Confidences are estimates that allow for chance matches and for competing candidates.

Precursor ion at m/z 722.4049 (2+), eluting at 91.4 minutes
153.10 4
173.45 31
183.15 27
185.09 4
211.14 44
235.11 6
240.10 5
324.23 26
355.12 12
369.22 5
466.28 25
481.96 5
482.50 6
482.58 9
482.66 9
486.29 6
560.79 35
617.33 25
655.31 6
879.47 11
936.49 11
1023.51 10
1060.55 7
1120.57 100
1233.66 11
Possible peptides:
1) PILPSGPSTQPPPR (almost certain, 99%)
Modified residues: none
Formula: C65H106N18O19
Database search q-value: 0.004
Precursor neutral mass: 1442.795 Da
Specificity: one end was not made by the enzyme
Peak identities:
m/z 1120.57: y11
m/z 211.14: b2
m/z 560.79: y11++
m/z 183.15: a2
m/z 324.23: b3
m/z 466.28: y4
m/z 617.33: y12++
m/z 1233.66: y12
m/z 879.47: y8
m/z 936.49: y9
m/z 1023.51: y10
m/z 369.22: y3
m/z 185.09: PS internal

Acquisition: Sample species: Mus musculus. Proteins were cut into peptides with trypsin. Data acquired on Orbitrap Fusion.